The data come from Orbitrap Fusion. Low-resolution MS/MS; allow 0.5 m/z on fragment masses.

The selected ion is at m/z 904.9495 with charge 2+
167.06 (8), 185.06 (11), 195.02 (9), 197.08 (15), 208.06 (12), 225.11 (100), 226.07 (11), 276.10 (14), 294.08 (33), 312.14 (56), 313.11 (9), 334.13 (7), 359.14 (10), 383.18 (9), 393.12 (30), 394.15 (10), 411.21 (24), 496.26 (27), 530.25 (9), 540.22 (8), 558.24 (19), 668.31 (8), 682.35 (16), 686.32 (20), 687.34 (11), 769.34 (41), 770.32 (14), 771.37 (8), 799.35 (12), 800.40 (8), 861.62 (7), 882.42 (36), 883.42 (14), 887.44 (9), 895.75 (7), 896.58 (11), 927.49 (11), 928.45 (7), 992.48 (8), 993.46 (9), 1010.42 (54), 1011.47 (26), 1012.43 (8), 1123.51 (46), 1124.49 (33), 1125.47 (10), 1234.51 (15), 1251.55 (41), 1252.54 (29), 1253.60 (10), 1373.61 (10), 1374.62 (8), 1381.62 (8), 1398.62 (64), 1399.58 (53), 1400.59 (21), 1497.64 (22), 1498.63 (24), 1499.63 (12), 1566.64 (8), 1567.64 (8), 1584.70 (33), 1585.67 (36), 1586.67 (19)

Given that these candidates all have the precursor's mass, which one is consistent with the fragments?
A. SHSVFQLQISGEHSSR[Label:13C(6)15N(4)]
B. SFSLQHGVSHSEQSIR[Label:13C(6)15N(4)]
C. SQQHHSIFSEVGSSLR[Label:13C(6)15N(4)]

The answer is A. The counts of b and y ions that match are 20 for A, 3 for B and 3 for C.

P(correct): 0.99
Assigned peaks: b2 = 225.11, y12 = 1398.62, b3 = 312.14, y9 = 1010.42, y12+i = 1399.58, y10 = 1123.51, y7 = 769.34, y11 = 1251.55, y14+i = 1585.67, y8 = 882.42, y10+i = 1124.49, b3-18 = 294.08, y14 = 1584.70, b4-18 = 393.12, y11+i = 1252.54, y4 = 496.26, y9+i = 1011.47, b4 = 411.21, y13+i = 1498.63, y13 = 1497.64, b6 = 686.32, b5 = 558.24, y6 = 682.35, a2 = 197.08, y11-17 = 1234.51, y8+i = 883.42, y7+i = 770.32, b2-17 = 208.06, b7 = 799.35, y1 = 185.06, b8 = 927.49, b6+i = 687.34, b4-18+i = 394.15, y3 = 359.14, y9-17 = 993.46, a5 = 530.25, a4 = 383.18, y1-18 = 167.06, y9-18 = 992.48, b6-18 = 668.31, b5-18 = 540.22, y12-17 = 1381.62, y14-18 = 1566.64, parent-18(2+) = 895.75, y15(2+) = 861.62, b8+i = 928.45